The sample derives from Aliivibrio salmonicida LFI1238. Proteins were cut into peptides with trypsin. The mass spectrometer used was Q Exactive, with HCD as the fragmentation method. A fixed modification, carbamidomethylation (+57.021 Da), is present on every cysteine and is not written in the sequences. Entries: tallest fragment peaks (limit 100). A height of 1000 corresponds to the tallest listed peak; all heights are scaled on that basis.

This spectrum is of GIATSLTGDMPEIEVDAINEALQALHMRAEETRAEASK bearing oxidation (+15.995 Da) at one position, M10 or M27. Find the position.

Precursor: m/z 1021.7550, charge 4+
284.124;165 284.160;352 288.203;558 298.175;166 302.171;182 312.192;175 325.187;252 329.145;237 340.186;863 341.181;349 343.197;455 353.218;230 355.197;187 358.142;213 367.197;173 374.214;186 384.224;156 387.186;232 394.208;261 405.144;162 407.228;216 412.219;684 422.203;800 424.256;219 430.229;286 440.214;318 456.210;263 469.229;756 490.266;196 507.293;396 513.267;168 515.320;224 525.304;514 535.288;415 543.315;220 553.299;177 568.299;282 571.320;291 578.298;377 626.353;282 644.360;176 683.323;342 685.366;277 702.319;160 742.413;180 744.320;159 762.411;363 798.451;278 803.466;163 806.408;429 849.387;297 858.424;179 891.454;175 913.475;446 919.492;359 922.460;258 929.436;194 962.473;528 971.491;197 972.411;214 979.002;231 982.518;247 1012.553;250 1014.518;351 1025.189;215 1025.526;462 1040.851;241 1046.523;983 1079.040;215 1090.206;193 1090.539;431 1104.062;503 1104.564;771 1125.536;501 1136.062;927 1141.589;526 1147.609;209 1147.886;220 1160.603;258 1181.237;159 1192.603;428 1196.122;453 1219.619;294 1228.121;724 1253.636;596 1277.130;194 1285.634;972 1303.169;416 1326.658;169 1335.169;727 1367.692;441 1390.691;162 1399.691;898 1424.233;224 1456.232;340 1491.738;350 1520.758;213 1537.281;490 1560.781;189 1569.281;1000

Position of the modification: M27. Written out: GIATSLTGDMPEIEVDAINEALQALHM(ox)RAEETRAEASK. The ion evidence from y28 3+ at 1046.523, y23 2+ at 1285.634 and y28 2+ at 1569.281 matches a modified M27 and not a modification on M10.

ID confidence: almost certain, 99%
Ions assigned:
| m/z | ion |
|---|---|
| 284.160 | internal-TSL-H2O |
| 302.171 | internal-TSL |
| 325.187 | b4-H2O |
| 340.186 | internal-PEI |
| 343.197 | b4 |
| 358.142 | internal-MPE |
| 384.224 | internal-ALQA |
| 387.186 | internal-LTGD |
| 405.144 | internal-TGDM |
| 412.219 | b5-H2O |
| 430.229 | b5 |
| 469.229 | internal-PEIE |
| 515.320 | a6 |
| 525.304 | b6-H2O |
| 543.315 | b6 |
| 568.299 | internal-PEIEV |
| 626.353 | b7-H2O |
| 644.360 | b7 |
| 683.323 | internal-PEIEVD |
| 762.411 | y7 |
| 858.424 | y15 2+ |
| 891.454 | y8 |
| 922.460 | y16 2+ |
| 929.436 | b10-H2O |
| 979.002 | y17 2+ |
| 982.518 | y18-CH4SO 2+ |
| 1014.518 | y18 2+ |
| 1046.523 | y28 3+ |
| 1079.040 | y19 2+ |
| 1090.206 | y29 3+ |
| 1090.539 | y29 3+ isotope |
| 1104.062 | y20-CH4SO 2+ |
| 1104.564 | y20-CH4SO 2+ isotope |
| 1136.062 | y20 2+ |
| 1160.603 | y21-CH4SO 2+ |
| 1181.237 | y32 3+ |
| 1192.603 | y21 2+ |
| 1196.122 | y22-CH4SO 2+ |
| 1219.619 | y22-NH3 2+ |
| 1228.121 | y22 2+ |
| 1253.636 | y23-CH4SO 2+ |
| 1277.130 | y23-NH3 2+ |
| 1285.634 | y23 2+ |
| 1303.169 | y24-CH4SO 2+ |
| 1326.658 | y24-NH3 2+ |
| 1335.169 | y24 2+ |
| 1367.692 | y25-CH4SO 2+ |
| 1390.691 | y25-H2O 2+ |
| 1399.691 | y25 2+ |
| 1424.233 | y26-CH4SO 2+ |
| 1456.232 | y26 2+ |
| 1520.758 | y27 2+ |
| 1537.281 | y28-CH4SO 2+ |
| 1560.781 | y28-NH3 2+ |
| 1569.281 | y28 2+ |